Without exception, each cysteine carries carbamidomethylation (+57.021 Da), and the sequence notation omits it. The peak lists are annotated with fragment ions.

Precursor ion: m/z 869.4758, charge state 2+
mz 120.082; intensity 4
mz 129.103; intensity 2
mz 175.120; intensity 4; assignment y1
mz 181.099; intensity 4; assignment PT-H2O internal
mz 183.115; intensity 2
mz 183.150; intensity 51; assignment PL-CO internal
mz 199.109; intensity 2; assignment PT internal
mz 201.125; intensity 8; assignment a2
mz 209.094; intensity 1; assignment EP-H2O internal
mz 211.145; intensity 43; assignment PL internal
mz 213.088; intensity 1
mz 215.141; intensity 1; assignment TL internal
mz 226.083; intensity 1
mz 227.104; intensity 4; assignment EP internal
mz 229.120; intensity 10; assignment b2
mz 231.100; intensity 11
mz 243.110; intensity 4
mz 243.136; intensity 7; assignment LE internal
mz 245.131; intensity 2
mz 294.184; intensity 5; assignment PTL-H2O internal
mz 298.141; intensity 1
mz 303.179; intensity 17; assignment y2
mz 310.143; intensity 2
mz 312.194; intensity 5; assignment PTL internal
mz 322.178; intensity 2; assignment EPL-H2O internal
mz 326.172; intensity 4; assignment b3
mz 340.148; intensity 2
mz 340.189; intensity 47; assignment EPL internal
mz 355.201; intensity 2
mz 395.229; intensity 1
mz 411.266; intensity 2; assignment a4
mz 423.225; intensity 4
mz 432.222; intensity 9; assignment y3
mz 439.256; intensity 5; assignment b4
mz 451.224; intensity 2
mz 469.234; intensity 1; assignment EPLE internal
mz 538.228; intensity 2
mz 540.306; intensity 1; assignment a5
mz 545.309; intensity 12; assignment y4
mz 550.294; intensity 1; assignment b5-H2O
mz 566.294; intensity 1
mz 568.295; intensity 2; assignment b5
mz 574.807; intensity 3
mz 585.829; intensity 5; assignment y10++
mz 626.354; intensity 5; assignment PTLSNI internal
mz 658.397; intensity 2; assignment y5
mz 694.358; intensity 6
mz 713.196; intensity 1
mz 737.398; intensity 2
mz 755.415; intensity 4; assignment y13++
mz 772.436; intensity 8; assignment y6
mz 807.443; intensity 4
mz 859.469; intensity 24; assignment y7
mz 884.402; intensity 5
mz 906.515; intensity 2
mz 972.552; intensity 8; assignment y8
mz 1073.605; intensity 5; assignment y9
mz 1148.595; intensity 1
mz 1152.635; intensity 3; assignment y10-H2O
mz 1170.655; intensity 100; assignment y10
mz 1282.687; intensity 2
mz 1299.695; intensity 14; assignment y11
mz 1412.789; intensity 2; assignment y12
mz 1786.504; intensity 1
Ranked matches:
- VEPLEPTLSNIIEQR (prob. 99%)
Formula: C76H128N20O26
Share of listed intensity explained: 86%
Bond coverage: 13 of 14
Taxon: Homo sapiens
Measured neutral mass: 1736.937 Da
Residues the ladder does not order: V1-E2

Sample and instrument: The biological material was derived from Homo sapiens. Peptides were fragmented with HCD.